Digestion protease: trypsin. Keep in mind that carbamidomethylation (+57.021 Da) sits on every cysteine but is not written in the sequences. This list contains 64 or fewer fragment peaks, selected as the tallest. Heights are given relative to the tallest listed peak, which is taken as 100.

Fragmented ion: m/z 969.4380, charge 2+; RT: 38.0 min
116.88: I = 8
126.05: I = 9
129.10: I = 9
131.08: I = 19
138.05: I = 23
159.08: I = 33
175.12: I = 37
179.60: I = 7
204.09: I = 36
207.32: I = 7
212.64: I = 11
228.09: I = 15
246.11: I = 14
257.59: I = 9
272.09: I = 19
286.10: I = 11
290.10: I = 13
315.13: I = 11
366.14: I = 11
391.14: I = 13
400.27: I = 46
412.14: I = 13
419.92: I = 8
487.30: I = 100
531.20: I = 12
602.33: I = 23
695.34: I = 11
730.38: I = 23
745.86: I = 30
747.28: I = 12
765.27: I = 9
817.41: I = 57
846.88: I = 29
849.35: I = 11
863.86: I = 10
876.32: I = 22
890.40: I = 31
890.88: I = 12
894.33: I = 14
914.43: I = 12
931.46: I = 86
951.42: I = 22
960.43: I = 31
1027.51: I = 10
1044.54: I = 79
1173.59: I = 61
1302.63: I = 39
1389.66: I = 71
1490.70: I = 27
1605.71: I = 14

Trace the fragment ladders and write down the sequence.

Given a precursor m/z of 969.4380 and a charge of 2+, the neutral mass equals 1936.861 Da.

Series: y; read from: C-terminus; start: water plus a proton (19.018):
y1 175.12: +156.10 = R
y3 400.27: +225.15 = tentatively K + P, order unknown
y4 487.30: +87.03 = S
y5 602.33: +115.03 = D
y6 730.38: +128.05 = Q
y7 817.41: +87.03 = S
y8 931.46: +114.05 = N
y9 1044.54: +113.08 = L/I
y10 1173.59: +129.05 = E
y11 1302.63: +129.04 = E
y12 1389.66: +87.03 = S
y13 1490.70: +101.04 = T
y14 1605.71: +115.01 = D
MH+ - last y ion: 332.16 = a gap, not read here

b series, read from the N-terminus, beginning at a proton (1.007):
b2 159.08: +158.07 = tentatively A + S, or G + T, order unknown
b3 246.11: +87.03 = S
b 894.33: +648.22 = a gap, not read here

From b 246.11, y 1605.71 and the neutral mass: 87.06 = S

Combined: <158.07>SSDTSEELNSQDS<225.15>R. These steps give only the mass of each gap. Mass does not tell L from I, so L stands for either.

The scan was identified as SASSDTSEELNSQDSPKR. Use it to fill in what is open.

SA weighs 158.069, for the gap of 158.07.
PK weighs 225.148, for the gap of 225.15.
Whole peptide: calculated 1936.861 Da, measured 1936.861.

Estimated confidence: 99%
Fragment matches:
- 131.08: a2
- 159.08: b2
- 175.12: y1
- 228.09: b3-H2O
- 246.11: b3
- 272.09: internal SSD-H2O
- 290.10: internal SSD
- 315.13: b4-H2O
- 391.14: internal SSDT
- 400.27: y3
- 487.30: y4
- 531.20: b6-H2O
- 602.33: y5
- 695.34: y12 2+
- 730.38: y6
- 745.86: y13 2+
- 747.28: b8-H2O
- 817.41: y7
- 846.88: y15 2+
- 876.32: b9-H2O
- 890.40: y16 2+
- 894.33: b9
- 914.43: y8-NH3
- 931.46: y8
- 960.43: precursor-H2O 2+
- 1027.51: y9-NH3
- 1044.54: y9
- 1173.59: y10
- 1302.63: y11
- 1389.66: y12
- 1490.70: y13
- 1605.71: y14